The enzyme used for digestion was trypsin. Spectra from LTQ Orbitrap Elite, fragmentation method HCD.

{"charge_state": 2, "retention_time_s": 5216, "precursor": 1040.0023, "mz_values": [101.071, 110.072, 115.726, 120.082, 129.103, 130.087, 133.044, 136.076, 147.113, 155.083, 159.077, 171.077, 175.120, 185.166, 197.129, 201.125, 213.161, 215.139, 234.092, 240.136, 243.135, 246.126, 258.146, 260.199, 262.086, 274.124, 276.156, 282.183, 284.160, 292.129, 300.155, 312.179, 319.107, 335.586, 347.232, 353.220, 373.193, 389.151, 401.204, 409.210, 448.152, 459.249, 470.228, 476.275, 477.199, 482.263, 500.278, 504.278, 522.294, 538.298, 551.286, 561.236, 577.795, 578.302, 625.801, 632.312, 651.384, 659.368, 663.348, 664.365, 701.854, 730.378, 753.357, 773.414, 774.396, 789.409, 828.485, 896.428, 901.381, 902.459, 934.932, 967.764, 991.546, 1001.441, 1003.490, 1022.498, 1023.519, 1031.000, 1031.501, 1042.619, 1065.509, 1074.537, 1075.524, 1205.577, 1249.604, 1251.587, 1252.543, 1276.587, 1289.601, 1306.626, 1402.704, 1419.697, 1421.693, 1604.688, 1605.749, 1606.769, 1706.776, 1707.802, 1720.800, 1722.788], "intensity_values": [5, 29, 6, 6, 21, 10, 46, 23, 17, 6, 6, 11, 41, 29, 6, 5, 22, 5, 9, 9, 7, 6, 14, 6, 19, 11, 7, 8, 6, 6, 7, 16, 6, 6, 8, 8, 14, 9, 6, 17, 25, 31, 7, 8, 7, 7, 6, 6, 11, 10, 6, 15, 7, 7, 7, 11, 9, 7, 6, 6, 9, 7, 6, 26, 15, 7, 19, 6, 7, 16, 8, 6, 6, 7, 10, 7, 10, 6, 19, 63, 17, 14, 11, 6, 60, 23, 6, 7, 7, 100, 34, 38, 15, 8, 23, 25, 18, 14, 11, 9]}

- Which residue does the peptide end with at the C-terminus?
  Arginine (R)

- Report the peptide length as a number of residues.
  18 residues long.

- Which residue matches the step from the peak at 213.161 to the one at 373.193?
  Spacing 160.032 -> cysteine (C) with carbamidomethylation, residue mass 160.031.

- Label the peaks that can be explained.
  - 175.120: y1
- 312.179: y2
- 459.249: y3
- 659.368: y5
- 773.414: y6
- 902.459: y7
- 1065.509: y8
- 1249.604: y10
- 1306.626: y11
- 1419.697: y12
- 213.161: b2
- 373.193: b3
- 1289.601: y11-NH3
- 185.166: a2
- 1031.000: prec-H2O++
- 1031.501: prec-NH3++
- 300.155: int(GEL)
- 319.107: int(C(+57.02)TG)
- 401.204: int(TGEL)
- 448.152: int(C(+57.02)TGE)
- 477.199: int(PSYE)
- 110.072: Imm-H
- 120.082: Imm-F
- 133.044: Imm-C(cam)
- 136.076: Imm-Y

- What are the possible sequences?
  - VLC(+57.02)TGELGPSYENTVFHR (very strong, 99%)